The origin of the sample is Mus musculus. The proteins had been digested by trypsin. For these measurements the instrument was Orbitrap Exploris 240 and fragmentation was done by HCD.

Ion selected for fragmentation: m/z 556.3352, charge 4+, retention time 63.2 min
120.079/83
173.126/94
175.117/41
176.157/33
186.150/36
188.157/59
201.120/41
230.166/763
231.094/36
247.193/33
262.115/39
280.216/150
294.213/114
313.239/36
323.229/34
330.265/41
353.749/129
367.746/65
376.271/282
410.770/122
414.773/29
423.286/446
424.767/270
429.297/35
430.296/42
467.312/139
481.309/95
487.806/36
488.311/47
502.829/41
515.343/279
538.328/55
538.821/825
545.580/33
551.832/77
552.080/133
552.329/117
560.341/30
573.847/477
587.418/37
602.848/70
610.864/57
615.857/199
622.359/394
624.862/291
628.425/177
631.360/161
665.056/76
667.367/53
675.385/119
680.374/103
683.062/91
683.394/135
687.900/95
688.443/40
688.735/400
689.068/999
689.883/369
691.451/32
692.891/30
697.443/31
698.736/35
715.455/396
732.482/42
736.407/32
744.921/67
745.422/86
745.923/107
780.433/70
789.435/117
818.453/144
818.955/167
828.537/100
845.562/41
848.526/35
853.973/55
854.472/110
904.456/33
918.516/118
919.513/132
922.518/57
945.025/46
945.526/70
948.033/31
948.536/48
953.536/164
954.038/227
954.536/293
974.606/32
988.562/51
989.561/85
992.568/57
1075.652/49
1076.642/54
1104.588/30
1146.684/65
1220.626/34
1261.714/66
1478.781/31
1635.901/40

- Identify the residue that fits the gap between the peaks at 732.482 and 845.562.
  Difference 113.080, in line with leucine or isoleucine (L/I) (residue mass 113.084).

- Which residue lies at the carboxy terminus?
  K (lysine).

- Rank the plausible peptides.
  (tmt)-K(tmt)FNLDATELSIRK(tmt), probability 0.99

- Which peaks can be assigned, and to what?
  376.271: y1; 323.229: y3^2; 732.482: y4; 845.562: y5; 423.286: y5^2; 974.606: y6; 487.806: y6^2; 1075.652: y7; 538.328: y7^2; 1146.684: y8; 573.847: y8^2; 1261.714: y9; 631.360: y9^2; 687.900: y10^2; 744.921: y11^2; 1635.901: y12; 818.453: y12^2; 587.418: b1; 294.213: b1^2; 367.746: b2^2; 848.526: b3; 424.767: b3^2; 481.309: b4^2; 1076.642: b5; 538.821: b5^2; 624.862: b7^2; 745.923: b9^2; 789.435: b10^2; 515.343: y2-NH3; 628.425: y3-NH3; 715.455: y4-NH3; 828.537: y5-NH3; 414.773: y5-NH3^2; 622.359: y9-H2O^2; 736.407: y11-NH3^2; 615.857: b7-H2O^2; 680.374: b8-H2O^2; 780.433: b10-H2O^2; 551.832: parent-H2O^4; 552.080: parent-NH3^4; 173.126: int. LS-CO; 201.120: int. LS; 231.094: int. TE; 262.115: int. FN; 120.079: immonium F; 230.166: whole tag; 552.329: parent-NH3^4 13C; 745.422: y11^2 13C; 818.955: y12^2 13C

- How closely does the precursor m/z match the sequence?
  Error in ppm: -12.8 (calculated m/z 556.3423).

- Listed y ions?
  y1, y3, y4, y5, y6, y7, y8, y9, y10, y11 and y12.